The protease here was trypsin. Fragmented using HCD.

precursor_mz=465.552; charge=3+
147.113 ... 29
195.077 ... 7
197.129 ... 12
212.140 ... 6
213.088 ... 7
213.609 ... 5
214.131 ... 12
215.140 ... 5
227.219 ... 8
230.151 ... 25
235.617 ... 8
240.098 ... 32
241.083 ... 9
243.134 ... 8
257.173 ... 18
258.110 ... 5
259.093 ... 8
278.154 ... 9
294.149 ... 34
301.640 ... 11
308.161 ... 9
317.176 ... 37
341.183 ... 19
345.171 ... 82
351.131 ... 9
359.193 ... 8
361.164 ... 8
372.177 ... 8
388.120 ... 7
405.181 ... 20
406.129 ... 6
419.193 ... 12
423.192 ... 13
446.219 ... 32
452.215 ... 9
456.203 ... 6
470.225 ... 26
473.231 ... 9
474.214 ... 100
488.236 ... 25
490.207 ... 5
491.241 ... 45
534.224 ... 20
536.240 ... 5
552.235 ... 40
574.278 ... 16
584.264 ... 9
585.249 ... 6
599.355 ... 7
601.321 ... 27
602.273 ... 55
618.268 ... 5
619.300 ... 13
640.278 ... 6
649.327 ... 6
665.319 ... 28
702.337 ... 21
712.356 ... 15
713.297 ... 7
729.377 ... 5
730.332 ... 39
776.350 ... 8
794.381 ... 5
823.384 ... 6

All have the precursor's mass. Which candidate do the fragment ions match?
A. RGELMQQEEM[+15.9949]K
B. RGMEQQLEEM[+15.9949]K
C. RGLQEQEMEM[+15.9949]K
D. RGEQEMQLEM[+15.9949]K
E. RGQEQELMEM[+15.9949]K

The answer is RGMEQQLEEM[+15.9949]K, option B. Count the b and y ions that match: 5 for A, 11 for B, 4 for C, 4 for D and 4 for E.

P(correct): 99%
Assigned peaks: b4+ = 474.214 | b3+ = 345.171 | b5+ = 602.273 | y4+ = 552.235 | b6+ = 730.332 | a3+ = 317.176 | y2+ = 294.149 | a4+ = 446.219 | internal EQ-H2O = 240.098 | y1+ = 147.113 | y5+ = 665.319 | y5-CH4SO+ = 601.321 | y4-CH4SO+ = 488.236 | y2-CH4SO+ = 230.151 | a6+ = 702.337 | y4-H2O+ = 534.224 | y3-H2O+ = 405.181 | a5+ = 574.278 | y3+ = 423.192 | b2+ = 214.131 | b5++ = 301.640 | b5-H2O+ = 584.264 | y7-H2O++ = 452.215 | internal EE-H2O = 241.083 | y6-NH3+ = 776.350 | internal LEE = 372.177 | internal LE = 243.134 | internal EE = 259.093 | y3-CH4SO+ = 359.193 | internal EEM[+15.9949]-H2O = 388.120 | internal EEM[+15.9949] = 406.129 | b4-H2O+ = 456.203 | b5-NH3+ = 585.249 | y6-CH4SO+ = 729.377 | internal LE-CO = 215.140 | internal EQ = 258.110